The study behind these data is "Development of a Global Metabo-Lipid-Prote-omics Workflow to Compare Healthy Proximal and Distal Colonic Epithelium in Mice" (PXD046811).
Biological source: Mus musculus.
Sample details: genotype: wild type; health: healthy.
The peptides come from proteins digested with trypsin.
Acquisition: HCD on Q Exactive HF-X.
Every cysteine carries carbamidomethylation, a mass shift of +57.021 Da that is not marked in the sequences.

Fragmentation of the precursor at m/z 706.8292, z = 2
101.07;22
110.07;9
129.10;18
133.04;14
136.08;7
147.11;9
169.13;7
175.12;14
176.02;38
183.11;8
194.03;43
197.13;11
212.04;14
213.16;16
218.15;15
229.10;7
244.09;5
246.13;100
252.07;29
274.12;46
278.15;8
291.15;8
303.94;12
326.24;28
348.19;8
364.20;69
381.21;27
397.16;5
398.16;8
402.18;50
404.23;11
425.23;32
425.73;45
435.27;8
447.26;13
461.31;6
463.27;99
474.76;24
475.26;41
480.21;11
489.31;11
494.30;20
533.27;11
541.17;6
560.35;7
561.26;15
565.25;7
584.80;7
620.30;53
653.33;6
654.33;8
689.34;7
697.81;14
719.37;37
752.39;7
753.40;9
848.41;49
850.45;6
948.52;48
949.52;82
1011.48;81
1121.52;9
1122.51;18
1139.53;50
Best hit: CLQYEVSEQTR 0.99
Modifications: only the fixed ones; Intensity explained: 39%; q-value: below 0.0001; Source protein: Gasdermin-C3 (Gsdmc3, Q8CB12); Residues: 275-285; Organism: Mus musculus; Measured neutral mass: 1411.644 Da
Annotation: 101.07 [imm. Q]; 133.04 [a1]; 136.08 [imm. Y]; 175.12 [y1]; 246.13 [a2]; 274.12 [b2]; 402.18 [b3]; 404.23 [y3]; 533.27 [y4]; 561.26 [y9-H2O 2+]; 565.25 [b4]; 620.30 [y5]; 719.37 [y6]; 848.41 [y7]; 1011.48 [y8]; 1121.52 [y9-H2O]; 1122.51 [y9-NH3]; 1139.53 [y9]